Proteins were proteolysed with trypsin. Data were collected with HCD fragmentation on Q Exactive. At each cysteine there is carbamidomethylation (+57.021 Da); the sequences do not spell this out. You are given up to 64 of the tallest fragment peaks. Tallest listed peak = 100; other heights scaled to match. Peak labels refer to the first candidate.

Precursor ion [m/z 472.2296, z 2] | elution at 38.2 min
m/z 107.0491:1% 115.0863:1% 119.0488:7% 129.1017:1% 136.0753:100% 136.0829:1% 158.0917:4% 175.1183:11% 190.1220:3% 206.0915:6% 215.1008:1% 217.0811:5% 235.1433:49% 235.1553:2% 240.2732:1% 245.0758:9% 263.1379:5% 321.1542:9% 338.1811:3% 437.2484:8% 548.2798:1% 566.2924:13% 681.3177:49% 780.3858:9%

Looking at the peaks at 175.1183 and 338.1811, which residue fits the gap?
A gap of 163.0628 fits tyrosine (Y), residue mass 163.0633.

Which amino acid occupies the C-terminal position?
R, arginine.

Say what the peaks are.
- y(1) +R, 175.12
- y(2) +Y, 338.18
- y(3) +V, 437.25
- y(4) +E, 566.29
- y(5) +D, 681.32
- y(6) +V, 780.39
- b(2) +YV, 263.14
- y(1)-NH3, 158.09
- y(2)-NH3, 321.15
- y(4)-H2O, 548.28
- a(2), 235.14
- int(VD), 215.10
- int(DE-CO), 217.08
- int(DE), 245.08
- imm. Y, 136.08

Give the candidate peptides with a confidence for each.
YVDEVYR (0.99)

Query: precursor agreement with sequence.
The error is -0.1 ppm relative to the theoretical m/z of 472.2296.

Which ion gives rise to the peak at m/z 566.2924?
That peak, m/z 566.2924, is y(4): the last 4 residues (EVYR), charge 1+.